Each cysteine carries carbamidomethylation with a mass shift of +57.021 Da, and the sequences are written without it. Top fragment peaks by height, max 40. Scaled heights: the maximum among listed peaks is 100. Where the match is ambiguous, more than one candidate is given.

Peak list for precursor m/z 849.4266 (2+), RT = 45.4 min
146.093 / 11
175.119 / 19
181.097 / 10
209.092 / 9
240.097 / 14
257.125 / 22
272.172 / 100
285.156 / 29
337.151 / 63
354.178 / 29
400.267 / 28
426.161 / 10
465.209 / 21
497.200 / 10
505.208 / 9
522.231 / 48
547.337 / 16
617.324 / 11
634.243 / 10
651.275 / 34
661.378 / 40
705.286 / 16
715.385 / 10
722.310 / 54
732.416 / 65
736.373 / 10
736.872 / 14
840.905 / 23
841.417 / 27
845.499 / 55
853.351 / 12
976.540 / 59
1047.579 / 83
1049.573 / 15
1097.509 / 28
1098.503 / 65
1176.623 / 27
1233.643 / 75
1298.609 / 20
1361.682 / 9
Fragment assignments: 175.12 (y1), 181.10 (a2), 209.09 (b2), 257.13 (int(QQ)), 272.17 (y2), 337.15 (b3), 354.18 (int(PQQ)), 400.27 (y3), 465.21 (b4), 505.21 (b5-17), 522.23 (b5), 547.34 (y4), 617.32 (y11^2), 634.24 (b6-17), 651.28 (b6), 661.38 (y5), 705.29 (b7-17), 715.39 (y6-17), 722.31 (b7), 732.42 (y6), 736.37 (y13-18^2), 736.87 (y13-17^2), 840.91 (precursor-17^2), 845.50 (y7), 853.35 (b8), 976.54 (y8), 1047.58 (y9), 1176.62 (y10), 1233.64 (y11)
Ranked matches:
- [Gln->pyro-Glu]-QPQQGEAMLANFKPR	99%
PTMs: cyclisation to pyroglutamate on the N-terminus | Molecular formula: C74H116N22O22S | Calculated mass: 1696.8355 Da | Share of listed intensity explained: 80% | Protein match: Gigaxonin (GAN, Q9H2C0) | Position in protein: 255-269 | Measured neutral mass: 1696.839 Da

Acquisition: organism=Homo sapiens. Ion dissociation was performed by HCD.